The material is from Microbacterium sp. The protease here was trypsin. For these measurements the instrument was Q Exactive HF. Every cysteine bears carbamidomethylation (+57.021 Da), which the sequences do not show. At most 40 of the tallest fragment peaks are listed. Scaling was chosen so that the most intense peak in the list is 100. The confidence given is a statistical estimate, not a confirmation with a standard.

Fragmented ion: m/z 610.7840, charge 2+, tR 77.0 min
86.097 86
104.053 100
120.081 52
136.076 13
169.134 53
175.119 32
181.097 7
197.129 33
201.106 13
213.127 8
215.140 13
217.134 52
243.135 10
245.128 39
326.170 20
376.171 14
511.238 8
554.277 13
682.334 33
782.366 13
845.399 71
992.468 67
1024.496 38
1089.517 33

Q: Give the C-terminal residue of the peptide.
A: Arginine, i.e. R.

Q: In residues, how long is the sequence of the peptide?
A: Number of residues: 9.

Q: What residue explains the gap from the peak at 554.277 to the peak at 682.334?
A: With a residue mass of 128.059, glutamine (Q) matches the gap of 128.057.

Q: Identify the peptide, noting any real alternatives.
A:
* MPFYQTFMR (secure, 99%)

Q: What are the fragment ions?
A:
mz,ion
175.12,y1
554.28,y4
682.33,y5
845.40,y6
992.47,y7
1089.52,y8
376.17,b3
201.11,a2
217.13,internal PF-CO
245.13,internal PF
104.05,imm(M)
120.08,imm(F)
136.08,imm(Y)

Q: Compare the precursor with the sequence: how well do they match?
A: The calculated m/z comes out at 610.7832, for an error of +1.3 ppm.

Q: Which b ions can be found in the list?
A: b3.

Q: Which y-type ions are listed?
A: y1, y4, y5, y6, y7 and y8.

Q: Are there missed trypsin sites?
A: There are none.